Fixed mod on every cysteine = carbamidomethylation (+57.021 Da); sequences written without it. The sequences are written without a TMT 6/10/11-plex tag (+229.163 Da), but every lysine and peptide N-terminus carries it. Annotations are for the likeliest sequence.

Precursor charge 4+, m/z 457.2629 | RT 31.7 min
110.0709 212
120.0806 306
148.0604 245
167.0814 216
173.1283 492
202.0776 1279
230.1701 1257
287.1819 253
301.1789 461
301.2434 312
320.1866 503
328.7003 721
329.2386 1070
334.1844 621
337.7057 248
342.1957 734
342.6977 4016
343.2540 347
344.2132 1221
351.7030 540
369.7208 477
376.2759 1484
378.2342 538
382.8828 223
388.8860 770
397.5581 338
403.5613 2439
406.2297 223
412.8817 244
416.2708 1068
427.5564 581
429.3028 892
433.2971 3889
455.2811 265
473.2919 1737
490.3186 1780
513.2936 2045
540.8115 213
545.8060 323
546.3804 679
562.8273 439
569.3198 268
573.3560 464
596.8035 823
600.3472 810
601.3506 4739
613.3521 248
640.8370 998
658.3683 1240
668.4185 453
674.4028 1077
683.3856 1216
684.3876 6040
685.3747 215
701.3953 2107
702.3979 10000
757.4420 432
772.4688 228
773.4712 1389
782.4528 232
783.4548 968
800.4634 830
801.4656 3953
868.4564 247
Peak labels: 376.28 is y1 | 433.30 is y2 | 546.38 is y3 | 683.39 is y4 | 342.20 is y4^2 | 406.23 is y6^2 | 513.29 is y8^2 | 562.83 is y9^2 | 613.35 is y10^2 | 329.24 is b1 | 416.27 is b2 | 473.29 is b3 | 601.35 is b4 | 702.40 is b5 | 801.47 is b6 | 455.28 is b3-H2O | 684.39 is b5-H2O | 685.37 is b5-NH3 | 783.45 is b6-H2O | 301.24 is a1 | 573.36 is a4 | 674.40 is a5 | 773.47 is a6 | 230.17 is whole tag
Peptide: VSGQTVITAGDLGK + a sodium ion in place of a proton (+21.982 Da) (site open)
Confidence: 90%
Precursor neutral mass: 1825.022 Da

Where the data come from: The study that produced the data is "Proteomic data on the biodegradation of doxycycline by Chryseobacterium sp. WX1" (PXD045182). The sample is from Chryseobacterium sp. P567. The sample: strain: WX1; material: cells; time: 24 h; medium: doxycycline degradation medium. The digesting enzyme was trypsin. Acquired on Orbitrap Exploris 480 with HCD.